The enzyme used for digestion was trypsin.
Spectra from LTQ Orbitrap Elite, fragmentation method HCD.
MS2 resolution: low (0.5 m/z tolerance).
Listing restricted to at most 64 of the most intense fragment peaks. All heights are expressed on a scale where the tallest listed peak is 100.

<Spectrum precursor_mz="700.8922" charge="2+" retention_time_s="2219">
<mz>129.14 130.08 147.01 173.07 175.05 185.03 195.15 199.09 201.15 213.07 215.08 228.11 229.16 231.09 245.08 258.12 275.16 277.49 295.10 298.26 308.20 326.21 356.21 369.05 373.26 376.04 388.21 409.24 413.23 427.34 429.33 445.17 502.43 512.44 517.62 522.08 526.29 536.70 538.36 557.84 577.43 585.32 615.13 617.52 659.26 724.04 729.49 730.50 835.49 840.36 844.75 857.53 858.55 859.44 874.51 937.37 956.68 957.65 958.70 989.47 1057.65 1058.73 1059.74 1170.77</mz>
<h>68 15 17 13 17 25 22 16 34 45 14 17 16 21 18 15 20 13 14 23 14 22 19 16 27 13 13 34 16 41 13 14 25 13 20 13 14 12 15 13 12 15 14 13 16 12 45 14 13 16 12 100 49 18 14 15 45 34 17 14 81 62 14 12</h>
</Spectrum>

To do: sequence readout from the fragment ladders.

The neutral mass is 1399.770 Da for the 2+ precursor at m/z 700.8922.

The y-ion series, read from the C-terminus, with a start of 19.018 (water plus a proton):
y1 175.05: +156.03 = R
y3 373.26: +198.21 = a gap that fits P + T, or V + V (order open)
y4 502.43: +129.17 = E
y6 729.49: +227.06 = a gap that fits A + R, or K/Q + V, or L/I + N (order open)
y7 857.53: +128.04 = K/Q
y8 956.68: +99.15 = V
y9 1057.65: +100.97 = T
y10 1170.77: +113.12 = L/I
From the last y ion to the intact peptide (MH+): 230.01 = a gap that fits D + D, or E + T, or M + V (order open)

In the b series, reading runs from the N-terminus and begins at a proton (1.007):
b2 231.09: +230.08 = a gap that fits D + D, or E + T, or M + V (order open)
b4 445.17: +214.08 = a gap that fits D + V, or L/I + T (order open)

That gives {230.08}LTV(K/Q){227.06}E{198.21}R; these steps do not settle the rest. I and L are not distinguished.

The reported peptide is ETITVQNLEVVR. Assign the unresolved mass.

230.08: ET, 230.090 by calculation
227.06: NL, 227.127 by calculation
198.21: VV, 198.137 by calculation
Calculated mass 1399.767 Da; observed 1399.770 Da.

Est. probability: 0.99
Ion assignments:
y1+	175.05
y3+	373.26
y4+	502.43
y6+	729.49
y7+	857.53
y7++	429.33
y8+	956.68
y9+	1057.65
y10+	1170.77
b2+	231.09
b4+	445.17
b2-H2O+	213.07
b3-H2O+	326.21
b4-H2O+	427.34
b5-H2O+	526.29
y3-NH3+ or y6-H2O++	356.21
y6+ 13C	730.50
y7+ 13C	858.55
y8+ 13C	957.65
y9+ 13C	1058.73